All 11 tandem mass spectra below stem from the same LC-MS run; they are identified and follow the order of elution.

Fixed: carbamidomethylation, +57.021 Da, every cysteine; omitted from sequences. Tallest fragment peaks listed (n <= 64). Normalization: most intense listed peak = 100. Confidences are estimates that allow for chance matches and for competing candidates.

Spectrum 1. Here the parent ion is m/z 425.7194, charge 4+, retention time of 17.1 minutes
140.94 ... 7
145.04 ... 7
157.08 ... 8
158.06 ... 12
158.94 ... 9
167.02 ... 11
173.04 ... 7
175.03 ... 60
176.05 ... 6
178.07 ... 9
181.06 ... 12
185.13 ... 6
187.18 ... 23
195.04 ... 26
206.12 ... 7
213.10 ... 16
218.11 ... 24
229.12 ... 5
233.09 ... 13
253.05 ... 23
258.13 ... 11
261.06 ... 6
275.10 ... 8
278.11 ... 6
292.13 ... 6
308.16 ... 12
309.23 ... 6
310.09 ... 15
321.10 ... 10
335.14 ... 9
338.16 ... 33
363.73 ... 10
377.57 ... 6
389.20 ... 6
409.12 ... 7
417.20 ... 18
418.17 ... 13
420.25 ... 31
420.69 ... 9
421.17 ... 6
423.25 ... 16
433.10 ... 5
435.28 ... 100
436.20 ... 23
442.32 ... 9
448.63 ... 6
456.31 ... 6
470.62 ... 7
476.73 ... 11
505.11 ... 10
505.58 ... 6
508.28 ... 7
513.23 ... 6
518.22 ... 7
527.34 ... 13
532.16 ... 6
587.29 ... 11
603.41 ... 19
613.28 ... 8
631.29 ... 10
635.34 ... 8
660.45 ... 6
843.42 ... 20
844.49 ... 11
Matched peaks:
ion	m/z
y1	175.03
y2	338.16
y3	435.28
y3(2+)	218.11
b3	308.16
b4	423.25
b7(2+)	420.25
b8(2+)	476.73
b9(2+)	527.34
y1-H2O	157.08
y1-NH3	158.06
y2-NH3	321.10
y4-H2O	532.16
y3 M+1	436.20
Candidates:
1. LGHDPYRLTPDPYR	99%
Modifications: none
Intensity explained: 42%
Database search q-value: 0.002
Protein: Protein SON (SON, P18583)

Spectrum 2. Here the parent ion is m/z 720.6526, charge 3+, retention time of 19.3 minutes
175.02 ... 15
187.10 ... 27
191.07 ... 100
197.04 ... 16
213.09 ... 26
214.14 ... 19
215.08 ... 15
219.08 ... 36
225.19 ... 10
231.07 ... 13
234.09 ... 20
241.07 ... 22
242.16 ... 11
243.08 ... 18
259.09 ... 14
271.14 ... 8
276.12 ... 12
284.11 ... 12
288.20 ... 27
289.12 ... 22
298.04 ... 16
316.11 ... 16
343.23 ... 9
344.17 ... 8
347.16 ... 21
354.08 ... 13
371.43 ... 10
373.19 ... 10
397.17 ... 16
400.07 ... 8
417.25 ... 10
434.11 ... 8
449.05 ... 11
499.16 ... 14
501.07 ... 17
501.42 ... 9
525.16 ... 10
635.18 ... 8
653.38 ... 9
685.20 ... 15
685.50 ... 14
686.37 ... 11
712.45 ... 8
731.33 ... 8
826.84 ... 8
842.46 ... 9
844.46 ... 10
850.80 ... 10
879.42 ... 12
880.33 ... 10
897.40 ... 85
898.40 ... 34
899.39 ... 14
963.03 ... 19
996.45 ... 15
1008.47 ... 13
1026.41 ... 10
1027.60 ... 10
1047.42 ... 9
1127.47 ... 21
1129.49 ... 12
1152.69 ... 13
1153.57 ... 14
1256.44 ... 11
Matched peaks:
ion	m/z
y2	234.09
y3	397.17
y5	685.20
y5(2+)	343.23
y7	897.40
y8	1026.41
y9	1127.47
y10	1256.44
y14(2+)	850.80
b2	219.08
b3	347.16
y7-H2O	879.42
a2	191.07
y7 M+1	898.40
Candidates:
1. AFQLEEGEETEPDCKYSK	99%
Modifications: only the fixed ones
Intensity explained: 38%
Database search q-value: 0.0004
Protein: Coilin (COIL, P38432)

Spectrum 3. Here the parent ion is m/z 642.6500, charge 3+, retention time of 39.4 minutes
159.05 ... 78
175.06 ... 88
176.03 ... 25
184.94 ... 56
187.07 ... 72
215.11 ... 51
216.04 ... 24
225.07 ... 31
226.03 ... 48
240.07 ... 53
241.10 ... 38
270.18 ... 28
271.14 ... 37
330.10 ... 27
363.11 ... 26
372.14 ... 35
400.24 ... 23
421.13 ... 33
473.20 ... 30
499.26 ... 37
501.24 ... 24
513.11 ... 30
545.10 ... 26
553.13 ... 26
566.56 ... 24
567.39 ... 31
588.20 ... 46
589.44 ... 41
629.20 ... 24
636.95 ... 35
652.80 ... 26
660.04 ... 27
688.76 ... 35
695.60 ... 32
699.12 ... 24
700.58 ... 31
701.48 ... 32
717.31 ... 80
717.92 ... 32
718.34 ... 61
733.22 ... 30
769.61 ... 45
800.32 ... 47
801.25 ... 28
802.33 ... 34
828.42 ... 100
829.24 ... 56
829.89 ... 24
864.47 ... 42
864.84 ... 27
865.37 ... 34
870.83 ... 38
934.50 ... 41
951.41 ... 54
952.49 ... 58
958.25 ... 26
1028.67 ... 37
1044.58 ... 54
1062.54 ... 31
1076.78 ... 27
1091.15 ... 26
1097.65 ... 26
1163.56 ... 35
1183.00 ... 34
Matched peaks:
ion	m/z
y1	175.06
y4	473.20
y5	588.20
y6	717.31
y7	864.47
y8	951.41
y14(2+)	870.83
b2	187.07
b7	828.42
b9	1062.54
y2-H2O	270.18
a2	159.05
p-H2O(3+)	636.95
b7 M+1	829.24
Candidates:
1. SVIRENEFSFEDNAIR	99%
Modifications: none
Intensity explained: 31%
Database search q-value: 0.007
Protein: Chromodomain-helicase-DNA-binding protein 5 (CHD5, Q8TDI0)

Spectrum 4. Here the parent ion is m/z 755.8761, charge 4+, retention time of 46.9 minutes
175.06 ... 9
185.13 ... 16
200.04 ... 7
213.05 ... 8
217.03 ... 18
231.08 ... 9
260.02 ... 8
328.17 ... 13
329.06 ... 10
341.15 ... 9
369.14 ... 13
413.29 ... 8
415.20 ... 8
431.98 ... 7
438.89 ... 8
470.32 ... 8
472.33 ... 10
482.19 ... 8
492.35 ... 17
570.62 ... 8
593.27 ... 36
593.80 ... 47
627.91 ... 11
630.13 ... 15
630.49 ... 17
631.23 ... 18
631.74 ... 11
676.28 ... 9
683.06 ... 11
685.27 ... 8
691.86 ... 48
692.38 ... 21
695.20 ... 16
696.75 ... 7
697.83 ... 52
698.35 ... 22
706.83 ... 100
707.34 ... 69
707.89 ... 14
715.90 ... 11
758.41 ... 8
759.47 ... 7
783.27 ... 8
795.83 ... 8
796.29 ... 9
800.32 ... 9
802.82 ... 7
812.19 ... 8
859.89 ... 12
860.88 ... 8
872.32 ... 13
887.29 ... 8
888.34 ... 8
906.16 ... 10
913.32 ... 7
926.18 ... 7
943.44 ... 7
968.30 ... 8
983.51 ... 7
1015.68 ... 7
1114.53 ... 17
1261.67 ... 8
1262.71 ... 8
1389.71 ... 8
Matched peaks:
ion	m/z
y1	175.06
y6	630.49
y7	758.41
y8	887.29
y10	1114.53
y11	1261.67
y11(2+)	631.23
y12	1389.71
y14(2+)	795.83
y15(2+)	859.89
y17(2+)	968.30
b2	260.02
b4	472.33
b9	1015.68
y9-NH3	983.51
b13-H2O(2+)	707.34
Candidates:
1. MKLVSPETEASEESLQFNLEKPATGER	99%
Modifications: none
Intensity explained: 23%
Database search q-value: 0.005
Protein: TP53-binding protein 1 (TP53BP1, Q12888)

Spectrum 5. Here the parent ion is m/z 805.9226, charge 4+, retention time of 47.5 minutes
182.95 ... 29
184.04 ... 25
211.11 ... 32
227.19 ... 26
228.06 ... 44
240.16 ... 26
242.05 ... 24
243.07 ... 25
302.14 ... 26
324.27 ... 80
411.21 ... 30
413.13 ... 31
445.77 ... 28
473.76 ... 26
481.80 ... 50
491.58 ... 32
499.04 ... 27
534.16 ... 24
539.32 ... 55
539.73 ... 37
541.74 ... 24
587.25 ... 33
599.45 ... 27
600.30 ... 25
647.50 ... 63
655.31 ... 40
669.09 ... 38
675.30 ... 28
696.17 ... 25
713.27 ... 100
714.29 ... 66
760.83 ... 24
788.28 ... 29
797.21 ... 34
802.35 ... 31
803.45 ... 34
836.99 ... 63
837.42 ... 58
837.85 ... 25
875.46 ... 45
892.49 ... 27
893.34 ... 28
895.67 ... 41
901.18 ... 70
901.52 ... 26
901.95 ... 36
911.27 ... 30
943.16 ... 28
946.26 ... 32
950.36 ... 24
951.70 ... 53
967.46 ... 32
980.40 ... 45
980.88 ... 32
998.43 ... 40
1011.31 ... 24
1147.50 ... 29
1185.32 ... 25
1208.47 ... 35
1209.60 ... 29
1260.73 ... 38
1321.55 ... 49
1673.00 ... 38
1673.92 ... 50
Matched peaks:
ion	m/z
y5	534.16
y6	647.50
y6(2+)	324.27
y10	1147.50
y11	1260.73
y14(2+)	788.28
y15	1673.00
y15(2+)	837.42
y16(2+)	901.18
y17(2+)	950.36
b6	599.45
b7	713.27
b9	911.27
b10	998.43
b12	1208.47
b13	1321.55
b19(2+)	980.88
b7-NH3	696.17
b9-H2O	893.34
b3-H2O or y2-H2O	228.06
b12 M+1	1209.60
Candidates:
1. TGSDHTNPTSPLLVKPSDLLEENKINSSVK	90%
Modifications: none
Intensity explained: 38%
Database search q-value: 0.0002
Protein: RalBP1-associated Eps domain-containing protein 1 (REPS1, Q96D71)

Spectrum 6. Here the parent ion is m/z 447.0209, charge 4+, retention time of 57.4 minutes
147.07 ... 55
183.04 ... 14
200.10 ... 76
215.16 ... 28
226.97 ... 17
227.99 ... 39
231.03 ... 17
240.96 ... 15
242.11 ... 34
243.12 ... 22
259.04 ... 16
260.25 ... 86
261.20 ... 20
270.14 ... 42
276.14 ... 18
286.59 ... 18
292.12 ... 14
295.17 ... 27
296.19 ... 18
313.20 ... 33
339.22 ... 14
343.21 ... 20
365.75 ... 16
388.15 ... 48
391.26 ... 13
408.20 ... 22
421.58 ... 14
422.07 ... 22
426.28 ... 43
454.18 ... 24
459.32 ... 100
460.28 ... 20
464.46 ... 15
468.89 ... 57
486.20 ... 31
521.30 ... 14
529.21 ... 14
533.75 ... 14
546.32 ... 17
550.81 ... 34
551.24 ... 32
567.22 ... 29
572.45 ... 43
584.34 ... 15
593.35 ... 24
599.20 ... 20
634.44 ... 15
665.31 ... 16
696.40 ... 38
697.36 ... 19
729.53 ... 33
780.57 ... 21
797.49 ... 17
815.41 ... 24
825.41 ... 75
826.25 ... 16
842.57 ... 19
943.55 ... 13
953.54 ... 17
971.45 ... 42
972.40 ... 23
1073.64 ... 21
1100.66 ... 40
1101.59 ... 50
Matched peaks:
ion	m/z
y1	147.07
y2	260.25
y3	388.15
y4	459.32
y5	572.45
y7(2+)	408.20
y8	943.55
y9(2+)	529.21
y10(2+)	593.35
b2	276.14
b6	729.53
b7	842.57
b7(2+)	422.07
b8	971.45
b8(2+)	486.20
b9	1100.66
b9(2+)	550.81
y2-H2O	242.11
b8-H2O	953.54
y4 M+1	460.28
b8 M+1	972.40
Candidates:
1. FKARPELEELLAKLK	99%
Modifications: none
Intensity explained: 41%
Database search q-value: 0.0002
Protein: Large ribosomal subunit protein mL48 (MRPL48, Q96GC5)

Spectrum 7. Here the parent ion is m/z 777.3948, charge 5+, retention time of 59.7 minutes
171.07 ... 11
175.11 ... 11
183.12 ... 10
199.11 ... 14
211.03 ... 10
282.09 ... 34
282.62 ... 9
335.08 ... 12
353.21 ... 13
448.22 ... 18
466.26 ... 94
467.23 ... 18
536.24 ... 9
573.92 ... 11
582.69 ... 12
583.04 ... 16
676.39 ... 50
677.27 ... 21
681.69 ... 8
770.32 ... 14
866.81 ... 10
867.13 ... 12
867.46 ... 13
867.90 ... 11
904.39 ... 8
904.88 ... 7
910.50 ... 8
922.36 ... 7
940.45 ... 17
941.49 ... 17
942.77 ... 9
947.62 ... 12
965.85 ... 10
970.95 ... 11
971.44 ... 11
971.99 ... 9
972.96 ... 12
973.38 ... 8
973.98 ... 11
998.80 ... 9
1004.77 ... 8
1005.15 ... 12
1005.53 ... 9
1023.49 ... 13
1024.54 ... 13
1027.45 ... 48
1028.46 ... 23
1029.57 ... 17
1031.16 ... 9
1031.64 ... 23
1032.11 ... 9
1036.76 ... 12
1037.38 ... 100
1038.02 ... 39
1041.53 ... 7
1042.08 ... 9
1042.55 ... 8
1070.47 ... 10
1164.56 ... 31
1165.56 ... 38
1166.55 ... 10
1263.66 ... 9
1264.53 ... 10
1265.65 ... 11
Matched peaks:
ion	m/z
y1	175.11
y4	536.24
y6	770.32
y8	940.45
y9	1027.45
y10	1164.56
y11	1263.66
y24(3+)	904.39
y26(3+)	970.95
y27(3+)	1004.77
b4	353.21
b5	466.26
b6(2+)	282.09
b7	676.39
b20(2+)	1024.54
y8-H2O	922.36
b4-H2O	335.08
b5-H2O	448.22
b5 M+1	467.23
b7 M+1	677.27
y9 M+1	1028.46
Candidates:
1. HGGTIPIVPTAEFQDRISGASEKDIVHSGLAYTMER	99%
Modifications: none
Intensity explained: 43%
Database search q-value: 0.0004
Protein: Glutamate dehydrogenase 1, mitochondrial (GLUD1, P00367)

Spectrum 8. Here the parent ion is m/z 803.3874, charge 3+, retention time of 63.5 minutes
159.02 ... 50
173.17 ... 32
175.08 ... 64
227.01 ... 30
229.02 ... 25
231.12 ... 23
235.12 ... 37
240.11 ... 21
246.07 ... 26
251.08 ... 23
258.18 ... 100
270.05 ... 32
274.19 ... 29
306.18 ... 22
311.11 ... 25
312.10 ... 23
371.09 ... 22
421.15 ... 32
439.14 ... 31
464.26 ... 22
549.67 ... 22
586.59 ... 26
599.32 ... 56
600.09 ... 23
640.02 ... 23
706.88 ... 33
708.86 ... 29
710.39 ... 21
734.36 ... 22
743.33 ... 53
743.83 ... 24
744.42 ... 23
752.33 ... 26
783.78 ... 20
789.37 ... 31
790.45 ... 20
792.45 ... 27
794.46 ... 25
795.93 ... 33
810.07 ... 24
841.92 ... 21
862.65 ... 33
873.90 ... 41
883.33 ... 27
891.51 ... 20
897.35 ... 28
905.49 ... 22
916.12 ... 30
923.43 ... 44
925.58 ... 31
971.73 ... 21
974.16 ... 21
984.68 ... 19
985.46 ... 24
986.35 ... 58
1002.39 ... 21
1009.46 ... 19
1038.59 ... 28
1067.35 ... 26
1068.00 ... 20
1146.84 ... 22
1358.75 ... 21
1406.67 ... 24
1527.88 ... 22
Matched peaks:
ion	m/z
y3	439.14
y4	599.32
y7	923.43
y11(2+)	752.33
y12(2+)	810.07
y13(2+)	873.90
y15(2+)	974.16
b11(2+)	743.33
b13(2+)	841.92
b15(2+)	985.46
b11-H2O(2+)	734.36
b2-H2O or y2-H2O	258.18
b7 or b14(2+)	905.49
y16(2+) or b16(2+)	1067.35
W immonium	159.02
Candidates:
1. KFWSLQDYFRNPVQCYEK	99%
Modifications: only the fixed ones
Intensity explained: 30%
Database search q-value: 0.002
Protein: THO complex subunit 1 (THOC1, Q96FV9)

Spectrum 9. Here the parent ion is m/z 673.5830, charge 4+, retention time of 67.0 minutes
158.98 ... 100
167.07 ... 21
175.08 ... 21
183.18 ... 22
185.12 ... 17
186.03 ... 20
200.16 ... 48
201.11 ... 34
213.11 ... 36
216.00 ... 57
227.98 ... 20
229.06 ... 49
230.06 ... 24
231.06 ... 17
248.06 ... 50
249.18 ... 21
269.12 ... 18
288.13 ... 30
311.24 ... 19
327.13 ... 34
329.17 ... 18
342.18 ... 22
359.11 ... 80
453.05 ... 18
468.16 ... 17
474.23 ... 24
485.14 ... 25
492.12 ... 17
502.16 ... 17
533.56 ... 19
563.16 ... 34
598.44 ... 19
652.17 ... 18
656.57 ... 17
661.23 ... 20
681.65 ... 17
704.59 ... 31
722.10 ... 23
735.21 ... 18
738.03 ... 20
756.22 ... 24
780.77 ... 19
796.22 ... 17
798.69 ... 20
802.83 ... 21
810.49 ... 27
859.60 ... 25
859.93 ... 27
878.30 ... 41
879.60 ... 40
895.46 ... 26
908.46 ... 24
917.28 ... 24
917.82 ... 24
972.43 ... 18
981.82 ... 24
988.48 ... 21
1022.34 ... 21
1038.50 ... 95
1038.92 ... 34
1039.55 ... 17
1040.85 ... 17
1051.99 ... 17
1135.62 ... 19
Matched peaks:
ion	m/z
y2	248.06
y5	563.16
y7	878.30
y9	1135.62
y13(2+)	802.83
y14(2+)	859.60
y15(2+)	917.28
y17(2+)	1038.50
b3	288.13
y8-H2O	988.48
b5-H2O	485.14
Candidates:
1. SAETNIDQDINNLKEKWESVETK	90%
Modifications: none
Intensity explained: 22%
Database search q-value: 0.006
Protein: Dystonin (DST, Q03001)

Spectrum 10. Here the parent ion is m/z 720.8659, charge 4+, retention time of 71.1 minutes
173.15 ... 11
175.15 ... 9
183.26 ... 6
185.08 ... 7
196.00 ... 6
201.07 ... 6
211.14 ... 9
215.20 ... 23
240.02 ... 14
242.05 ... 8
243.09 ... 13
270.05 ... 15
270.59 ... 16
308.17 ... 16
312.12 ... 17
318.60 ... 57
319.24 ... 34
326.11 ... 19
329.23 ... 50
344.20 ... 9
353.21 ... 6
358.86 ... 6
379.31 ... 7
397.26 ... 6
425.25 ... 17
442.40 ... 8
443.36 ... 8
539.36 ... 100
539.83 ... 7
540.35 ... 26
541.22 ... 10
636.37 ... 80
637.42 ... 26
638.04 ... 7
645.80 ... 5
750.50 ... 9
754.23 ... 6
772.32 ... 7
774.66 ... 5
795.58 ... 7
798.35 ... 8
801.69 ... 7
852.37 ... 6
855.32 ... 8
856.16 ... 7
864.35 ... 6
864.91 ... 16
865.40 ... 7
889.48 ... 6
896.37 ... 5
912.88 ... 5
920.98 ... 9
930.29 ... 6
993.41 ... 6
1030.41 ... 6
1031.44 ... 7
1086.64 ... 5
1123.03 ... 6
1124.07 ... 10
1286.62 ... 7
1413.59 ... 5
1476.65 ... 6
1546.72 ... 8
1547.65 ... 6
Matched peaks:
ion	m/z
y1	175.15
y3	329.23
y4	442.40
y5	539.36
y5(2+)	270.59
y6	636.37
y6(2+)	318.60
b2	243.09
b3	344.20
b4	443.36
b13(2+)	750.50
b15(2+)	864.91
b20(2+)	1123.03
y3-NH3	312.12
b3-H2O	326.11
a2	215.20
b4-H2O or y4-NH3	425.25
y6 M+1	637.42
Candidates:
1. ELTVQKAEALMRELDEEGSDPPLPGR	90%
Modifications: none
Intensity explained: 56%
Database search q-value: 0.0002
Protein: Protein cholesin (CHLSN, Q9BRJ6)

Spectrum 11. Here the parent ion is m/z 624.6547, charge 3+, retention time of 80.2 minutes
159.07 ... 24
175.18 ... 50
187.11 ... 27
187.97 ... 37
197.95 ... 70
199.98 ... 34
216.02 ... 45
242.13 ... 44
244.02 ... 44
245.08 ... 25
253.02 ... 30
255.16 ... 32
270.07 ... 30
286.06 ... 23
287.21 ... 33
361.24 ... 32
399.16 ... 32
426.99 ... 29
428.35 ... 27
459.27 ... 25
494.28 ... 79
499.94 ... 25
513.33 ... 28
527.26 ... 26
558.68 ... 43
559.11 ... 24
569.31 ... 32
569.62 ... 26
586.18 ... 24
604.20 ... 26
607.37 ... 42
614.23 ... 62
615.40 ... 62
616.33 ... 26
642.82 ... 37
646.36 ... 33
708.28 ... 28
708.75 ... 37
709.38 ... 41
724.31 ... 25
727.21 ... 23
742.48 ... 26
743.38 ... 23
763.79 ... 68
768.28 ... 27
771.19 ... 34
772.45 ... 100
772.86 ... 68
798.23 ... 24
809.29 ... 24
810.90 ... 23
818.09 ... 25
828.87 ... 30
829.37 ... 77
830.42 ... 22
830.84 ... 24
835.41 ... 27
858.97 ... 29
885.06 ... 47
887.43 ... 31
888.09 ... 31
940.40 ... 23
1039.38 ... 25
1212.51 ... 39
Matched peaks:
ion	m/z
y1	175.18
y2	361.24
y7(2+)	494.28
y8(2+)	558.68
y10(2+)	708.75
y11(2+)	772.45
y12(2+)	829.37
b2	216.02
y5-NH3	727.21
a2	187.97
b8(2+) or y3-NH3	499.94
W immonium	159.07
Candidates:
1. NTIQWLENELNRWR	99%
Modifications: none
Intensity explained: 25%
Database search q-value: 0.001
Protein: Kinesin-1 heavy chain (KIF5B, P33176)

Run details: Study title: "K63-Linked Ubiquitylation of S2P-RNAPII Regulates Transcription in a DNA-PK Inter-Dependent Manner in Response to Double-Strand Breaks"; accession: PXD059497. Sample source (organism): Homo sapiens. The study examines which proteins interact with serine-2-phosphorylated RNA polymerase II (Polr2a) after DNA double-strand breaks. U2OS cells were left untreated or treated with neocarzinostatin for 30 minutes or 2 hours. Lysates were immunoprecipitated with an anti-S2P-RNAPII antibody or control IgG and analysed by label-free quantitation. Cell lysis, immunoprecipitation with anti-S2P-RNAPII or IgG, on-bead digestion; EvoSep ONE LC coupled to Orbitrap Fusion Lumos with FAIMS Pro, label-free quantitation. Conditions of this sample: strain: U2OS; material: cell lysate immunoprecipitate; treatment: neocarzinostatin; time: 30 min; antibody: S2P-RNAPII; extract: immunoprecipitation, on-bead digestion. Proteolysis was carried out with trypsin. The measurements used Orbitrap Fusion Lumos as the mass spectrometer and HCD for fragmentation. Low-resolution MS/MS; allow 0.5 m/z on fragment masses.